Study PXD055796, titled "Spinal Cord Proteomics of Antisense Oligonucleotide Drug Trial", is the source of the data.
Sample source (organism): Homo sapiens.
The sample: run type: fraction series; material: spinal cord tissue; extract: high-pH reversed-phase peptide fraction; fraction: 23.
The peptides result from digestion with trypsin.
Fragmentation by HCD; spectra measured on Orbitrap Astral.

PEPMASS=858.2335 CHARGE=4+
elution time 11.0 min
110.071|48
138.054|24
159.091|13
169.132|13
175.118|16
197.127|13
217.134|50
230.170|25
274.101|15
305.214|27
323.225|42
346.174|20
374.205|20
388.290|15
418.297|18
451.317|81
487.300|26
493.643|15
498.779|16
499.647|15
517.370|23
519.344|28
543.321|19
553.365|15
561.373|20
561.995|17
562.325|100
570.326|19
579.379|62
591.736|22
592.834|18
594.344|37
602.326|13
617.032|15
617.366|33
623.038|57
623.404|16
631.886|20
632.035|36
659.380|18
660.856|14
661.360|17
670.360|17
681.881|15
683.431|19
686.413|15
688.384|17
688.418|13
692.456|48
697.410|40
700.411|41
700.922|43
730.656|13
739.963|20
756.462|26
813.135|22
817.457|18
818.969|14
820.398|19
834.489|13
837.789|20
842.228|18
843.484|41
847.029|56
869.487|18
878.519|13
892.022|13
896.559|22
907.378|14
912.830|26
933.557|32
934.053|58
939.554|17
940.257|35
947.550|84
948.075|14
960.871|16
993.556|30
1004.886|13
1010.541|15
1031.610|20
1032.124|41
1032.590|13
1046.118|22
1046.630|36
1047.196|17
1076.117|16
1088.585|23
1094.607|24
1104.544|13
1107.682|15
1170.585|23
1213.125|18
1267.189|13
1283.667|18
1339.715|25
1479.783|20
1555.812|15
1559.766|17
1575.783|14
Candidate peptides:
- [+304.2071]-ITPGK[+304.2071]PYILTVPGHLDEM[+15.9949]QLDIQAR: 90%
Modified residues: a TMTpro tag on the N-terminus, a TMTpro tag on K5 and oxidation on M18; Molecular formula: C142[13C]14H255N35[15N]4O44S; Backbone bonds with an ion: 11 of 24; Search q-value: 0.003; Neutral mass: 3428.905 Da
Fragment matches: 175.118 y1, 487.300 y4, 602.326 y5, 843.484 y7, 1004.886 y24 3+, 418.297 b1, 519.344 b2, 553.365 b5 2+, 683.431 b7 2+, 739.963 b8 2+, 847.029 b10 2+, 896.559 b11 2+, 697.410 y6-H2O, 842.228 precursor-CH4SO 4+, 110.071 immonium H, 305.214 cleaved tag